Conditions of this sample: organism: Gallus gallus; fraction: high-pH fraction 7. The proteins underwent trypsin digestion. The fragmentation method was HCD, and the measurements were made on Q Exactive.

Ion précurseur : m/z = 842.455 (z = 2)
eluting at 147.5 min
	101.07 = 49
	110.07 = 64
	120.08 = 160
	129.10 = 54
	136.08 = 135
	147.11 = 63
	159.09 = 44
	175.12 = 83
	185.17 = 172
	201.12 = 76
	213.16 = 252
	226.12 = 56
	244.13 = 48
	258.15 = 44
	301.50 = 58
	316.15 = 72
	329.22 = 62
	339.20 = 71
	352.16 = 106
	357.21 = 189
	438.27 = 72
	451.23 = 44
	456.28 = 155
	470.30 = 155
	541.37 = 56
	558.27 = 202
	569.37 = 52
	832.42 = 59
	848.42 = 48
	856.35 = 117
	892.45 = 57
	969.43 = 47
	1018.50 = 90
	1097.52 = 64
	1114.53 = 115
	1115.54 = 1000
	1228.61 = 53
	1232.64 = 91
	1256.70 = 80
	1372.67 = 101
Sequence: VIVSGLPPSGSWQ[+0.9840]DLK - low / VLVSGLPPSGSWQ[+0.9840]DLK - very low
Assignments for the leading candidate: 129.10: y(1)-H2O, 147.11: y(1), 159.09: immonium W, 185.17: a(2), 213.16: b(2), 226.12: VSG-H2O internal, 244.13: VSG internal, 258.15: SGL internal, 357.21: y(3)-H2O, 438.27: b(5)-H2O, 456.28: b(5), 541.37: a(6), 558.27: y(10)++, 569.37: b(6), 1097.52: y(10)-H2O, 1115.54: y(10), 1228.61: y(11), 1372.67: y(13)